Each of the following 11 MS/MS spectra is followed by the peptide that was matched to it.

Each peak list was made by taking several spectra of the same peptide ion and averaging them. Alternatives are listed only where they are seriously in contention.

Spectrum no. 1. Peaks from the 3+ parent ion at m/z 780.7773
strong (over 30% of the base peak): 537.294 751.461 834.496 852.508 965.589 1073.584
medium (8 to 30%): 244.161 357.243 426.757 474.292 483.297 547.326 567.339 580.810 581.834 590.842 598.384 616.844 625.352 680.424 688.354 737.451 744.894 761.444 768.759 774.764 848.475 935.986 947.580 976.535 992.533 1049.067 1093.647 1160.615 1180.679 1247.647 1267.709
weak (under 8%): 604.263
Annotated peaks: 244.16 (y2), 357.24 (y3), 426.76 (b8^2+), 474.29 (b9-H2O^2+), 483.30 (b9^2+), 537.29 (y9^2+), 547.33 (b10^2+), 567.34 (b5), 580.81 (y10^2+), 581.83 (b11-H2O^2+), 590.84 (b11^2+), 598.38 (y5), 604.26 (internal-PQSYQ), 625.35 (b12-H2O^2+), 680.42 (b6), 688.35 (y12^2+), 744.89 (y13^2+), 751.46 (b7), 761.44 (y6), 774.76 (prec-H2O^3+), 834.50 (b8-H2O), 848.48 (y7), 852.51 (b8), 935.99 (b17^2+), 947.58 (b9-H2O), 965.59 (b9), 976.54 (y8), 992.53 (b18^2+), 1049.07 (b19^2+), 1073.58 (y9), 1093.65 (b10), 1160.62 (y10), 1180.68 (b11), 1247.65 (y11), 1267.71 (b12)
Shortlist:
  DLKPLLATLQSSPQSYQILPK: 99%
Bonds covered: 15 of 20

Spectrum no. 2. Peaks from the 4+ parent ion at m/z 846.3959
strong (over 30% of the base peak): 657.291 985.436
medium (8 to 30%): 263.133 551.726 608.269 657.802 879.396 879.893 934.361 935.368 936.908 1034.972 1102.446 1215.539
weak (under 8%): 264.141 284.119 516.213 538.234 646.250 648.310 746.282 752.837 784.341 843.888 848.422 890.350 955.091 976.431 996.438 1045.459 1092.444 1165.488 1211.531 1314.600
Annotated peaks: 263.13 (internal-VY), 284.12 (internal-PDA), 516.21 (b9^2+), 551.73 (b10^2+), 608.27 (b11^2+), 648.31 (y10^2+), 657.29 (y16^3+), 657.80 (b12^2+), 746.28 (b6), 879.40 (y14^2+), 879.89 (y14^2+ iso1), 934.36 (b8), 935.37 (b8 iso1), 936.91 (y15^2+), 976.43 (y16-H2O^2+), 985.44 (y16^2+), 1034.97 (y17^2+), 1102.45 (b10), 1215.54 (b11), 1314.60 (b12)
Shortlist:
  ADC[Carbamidomethyl]VYHSTPALVVPDAFEDLHAC[Carbamidomethyl]ENWLPR: 90%
Bonds covered: 10 of 28

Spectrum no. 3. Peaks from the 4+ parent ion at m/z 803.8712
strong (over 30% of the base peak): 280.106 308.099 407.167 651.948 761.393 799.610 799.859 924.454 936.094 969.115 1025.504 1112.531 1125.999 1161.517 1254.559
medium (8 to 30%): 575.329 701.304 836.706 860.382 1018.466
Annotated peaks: 280.11 (a2), 308.10 (b2), 407.17 (b3), 575.33 (y5), 651.95 (b18^3+), 761.39 (y7), 799.61 (prec-NH3^4+), 799.86 (prec-NH3^4+ iso1), 836.71 (y22^3+), 860.38 (y23^3+), 924.45 (y8), 936.09 (y26^3+), 969.12 (y27^3+), 1025.50 (y9), 1112.53 (y10), 1126.00 (y20^2+), 1161.52 (y21^2+), 1254.56 (y22^2+)
Shortlist:
  C[Carbamidomethyl]FVGGLAWATDDHSLHN[Deamidated]AFSTYGEVLESK: 90%
Bonds covered: 12 of 28

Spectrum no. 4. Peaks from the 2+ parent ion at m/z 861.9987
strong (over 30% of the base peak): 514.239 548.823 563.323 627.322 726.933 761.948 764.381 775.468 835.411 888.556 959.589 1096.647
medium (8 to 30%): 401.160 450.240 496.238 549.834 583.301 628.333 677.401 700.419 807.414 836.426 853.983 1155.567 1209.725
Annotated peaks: 401.16 (b4), 450.24 (y3), 496.24 (b5-H2O), 514.24 (b5), 548.82 (y9^2+), 563.32 (y4), 627.32 (b6), 628.33 (b6 iso1), 761.95 (y13^2+), 764.38 (b7), 775.47 (y6), 807.41 (a8), 835.41 (b8), 836.43 (b8 iso1), 888.56 (y7), 959.59 (y8), 1096.65 (y9), 1209.73 (y10)
Shortlist:
  AEAELLHAIVLLFQR: 99%
Bonds covered: 9 of 14

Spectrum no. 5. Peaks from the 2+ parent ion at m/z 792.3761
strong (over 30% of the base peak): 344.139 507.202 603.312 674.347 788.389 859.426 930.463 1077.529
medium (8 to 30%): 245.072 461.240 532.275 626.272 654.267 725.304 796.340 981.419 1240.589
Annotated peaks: 245.07 (b2), 344.14 (b3), 461.24 (y4), 507.20 (b4), 532.28 (y5), 603.31 (y6), 626.27 (a5), 654.27 (b5), 674.35 (y7), 725.30 (b6), 788.39 (y8), 796.34 (b7), 859.43 (y9), 930.46 (y10), 981.42 (b9), 1077.53 (y11), 1240.59 (y12)
Shortlist:
  DEVYFAANAAAQASR: 99%
Bonds covered: 10 of 14

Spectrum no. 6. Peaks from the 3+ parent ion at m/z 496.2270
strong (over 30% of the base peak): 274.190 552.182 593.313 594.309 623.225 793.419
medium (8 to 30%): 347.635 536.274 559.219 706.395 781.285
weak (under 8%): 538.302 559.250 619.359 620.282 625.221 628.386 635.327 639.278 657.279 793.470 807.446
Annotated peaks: 274.19 (y2), 536.27 (y4), 552.18 (b5), 559.22 (b6-CH4SO), 593.31 (y5), 594.31 (y5 iso1), 623.23 (b6), 706.40 (y6), 781.29 (b8), 793.42 (y7)
Shortlist:
  AM[Oxidation]ADM[Oxidation]AASLGFDVR: 99%
Bonds covered: 7 of 13

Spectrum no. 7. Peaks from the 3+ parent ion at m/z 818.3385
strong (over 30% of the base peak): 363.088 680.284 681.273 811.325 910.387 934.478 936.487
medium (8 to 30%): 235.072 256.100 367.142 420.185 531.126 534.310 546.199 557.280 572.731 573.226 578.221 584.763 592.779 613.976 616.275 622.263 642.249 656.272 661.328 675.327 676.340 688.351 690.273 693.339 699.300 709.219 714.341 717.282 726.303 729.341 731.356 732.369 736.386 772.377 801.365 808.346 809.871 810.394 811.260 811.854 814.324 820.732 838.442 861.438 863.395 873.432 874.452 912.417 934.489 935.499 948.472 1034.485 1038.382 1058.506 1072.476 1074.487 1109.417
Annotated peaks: 363.09 (b3), 572.73 (y10^2+), 573.23 (y10^2+ iso1), 680.28 (y6), 699.30 (y13-H2O^2+), 709.22 (b6), 811.33 (y7), 910.39 (y8), 1038.38 (b9), 1109.42 (b10)
Shortlist:
  C[Carbamidomethyl]SDVSC[Carbamidomethyl]TIDASLSM[Oxidation]VMGDDM[Oxidation]VK: 90%
Bonds covered: 8 of 21

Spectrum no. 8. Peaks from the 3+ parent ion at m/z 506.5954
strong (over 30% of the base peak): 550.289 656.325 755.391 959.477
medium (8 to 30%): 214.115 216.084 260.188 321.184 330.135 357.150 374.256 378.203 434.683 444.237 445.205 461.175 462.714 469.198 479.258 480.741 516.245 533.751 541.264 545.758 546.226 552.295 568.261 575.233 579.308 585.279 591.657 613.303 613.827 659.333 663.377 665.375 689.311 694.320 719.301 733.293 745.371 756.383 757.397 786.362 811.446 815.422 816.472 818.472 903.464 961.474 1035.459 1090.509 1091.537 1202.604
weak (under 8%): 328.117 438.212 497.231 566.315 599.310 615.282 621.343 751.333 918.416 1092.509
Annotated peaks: 214.12 (b3), 378.20 (y6^2+), 541.26 (b6-H2O), 545.76 (y9^2+), 568.26 (y4-NH3), 585.28 (y4), 656.33 (y5), 745.37 (b8-H2O), 755.39 (y6), 756.38 (y6 iso1), 757.40 (y6 iso2), 959.48 (y8), 1090.51 (y9)
Shortlist:
  AAATIMGFVAC[Carbamidomethyl]LHR: 90%
Bonds covered: 6 of 13

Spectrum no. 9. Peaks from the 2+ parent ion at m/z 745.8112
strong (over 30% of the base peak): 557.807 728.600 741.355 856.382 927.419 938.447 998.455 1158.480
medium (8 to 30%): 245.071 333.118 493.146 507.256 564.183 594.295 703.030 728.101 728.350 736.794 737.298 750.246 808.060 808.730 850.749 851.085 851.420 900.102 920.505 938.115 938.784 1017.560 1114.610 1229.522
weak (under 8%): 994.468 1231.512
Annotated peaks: 333.12 (b3), 493.15 (b4), 507.26 (y4), 564.18 (b5), 594.30 (y5), 736.79 (prec-H2O^2+), 737.30 (prec-H2O^2+ iso1), 741.36 (y6), 750.25 (b7), 856.38 (y7), 927.42 (y8), 998.46 (y9), 1158.48 (y10), 1229.52 (y11)
Shortlist:
  C[Carbamidomethyl]TAC[Carbamidomethyl]AADFSAFNR: 99%
Bonds covered: 8 of 12

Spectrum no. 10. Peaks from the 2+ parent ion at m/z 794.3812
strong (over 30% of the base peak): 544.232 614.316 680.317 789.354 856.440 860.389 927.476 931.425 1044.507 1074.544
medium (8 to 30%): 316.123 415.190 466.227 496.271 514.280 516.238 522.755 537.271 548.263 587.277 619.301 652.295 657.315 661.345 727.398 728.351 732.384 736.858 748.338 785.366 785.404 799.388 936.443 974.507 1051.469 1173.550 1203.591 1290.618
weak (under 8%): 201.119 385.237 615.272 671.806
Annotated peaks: 201.12 (a2), 316.12 (internal-WE), 415.19 (b3), 516.24 (a4), 522.76 (y10^2+), 537.27 (y5), 544.23 (b4), 587.28 (y11^2+), 652.30 (y6), 657.32 (b5), 671.81 (y12-NH3^2+), 680.32 (y12^2+), 728.35 (b6), 736.86 (y13^2+), 785.37 (prec-H2O^2+), 789.35 (y7), 799.39 (b7), 860.39 (y8), 931.43 (y9), 936.44 (b8), 1044.51 (y10), 1051.47 (b9), 1173.55 (y11)
Shortlist:
  DIWELAAHDAGFSR: 99%
Bonds covered: 9 of 13

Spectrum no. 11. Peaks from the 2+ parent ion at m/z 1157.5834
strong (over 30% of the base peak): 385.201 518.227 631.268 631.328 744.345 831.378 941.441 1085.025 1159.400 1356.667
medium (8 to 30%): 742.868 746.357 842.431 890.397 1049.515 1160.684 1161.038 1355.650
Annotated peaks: 385.20 (b4), 631.27 (b6), 631.33 (y7), 744.35 (b7), 746.36 (y8), 831.38 (b8), 890.40 (y10), 941.44 (b9-H2O), 1355.65 (y15)
Shortlist:
  [Acetyl]-ATVAMDISKPTPVASGDEAAAAAK: 90%
Bonds covered: 8 of 23

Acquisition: Taxon: Zea mays. Fragmentation was carried out by CID.